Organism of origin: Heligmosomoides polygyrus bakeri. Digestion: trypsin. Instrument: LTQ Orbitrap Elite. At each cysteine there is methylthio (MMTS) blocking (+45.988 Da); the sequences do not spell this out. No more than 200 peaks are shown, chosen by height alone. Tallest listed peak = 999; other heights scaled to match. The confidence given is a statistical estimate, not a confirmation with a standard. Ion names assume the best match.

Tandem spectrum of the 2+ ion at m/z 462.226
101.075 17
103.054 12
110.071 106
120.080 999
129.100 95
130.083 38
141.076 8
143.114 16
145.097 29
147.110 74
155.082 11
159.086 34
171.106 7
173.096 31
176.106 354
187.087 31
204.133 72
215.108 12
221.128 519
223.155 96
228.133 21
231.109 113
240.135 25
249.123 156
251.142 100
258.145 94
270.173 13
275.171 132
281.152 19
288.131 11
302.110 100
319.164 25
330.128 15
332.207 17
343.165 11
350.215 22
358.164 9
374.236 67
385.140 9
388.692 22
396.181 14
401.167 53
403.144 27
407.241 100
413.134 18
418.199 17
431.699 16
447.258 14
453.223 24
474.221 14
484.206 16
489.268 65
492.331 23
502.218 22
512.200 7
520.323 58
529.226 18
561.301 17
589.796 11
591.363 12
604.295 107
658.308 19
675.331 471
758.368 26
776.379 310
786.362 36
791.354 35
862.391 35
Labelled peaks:
y1 +K: 147.110
y2 +Q: 275.171
y3 +V: 374.236
y4 +D: 489.268
y5 +D: 604.295
y6 +A: 675.331
y7 +T: 776.379
y7^2+: 388.692
b2 +FT: 249.123
y2-NH3: 258.145
y6-NH3: 658.308
y7-H2O: 758.368
b2-H2O: 231.109
a2: 221.128
prec-H2O^2+: 453.223
int. VQ: 228.133
int. DDV: 330.128
int. ADDV: 401.167
int. TADD: 403.144
imm F: 120.080
Candidate sequences:
1. FTADDVQK (99%)
PTMs: none
Molecular formula: C40H62N10O15
Calculated mass: 922.4396 Da
Cleavages seen: 7 of 7
Species: Heligmosomoides polygyrus
Order not fixed by the main ion series: none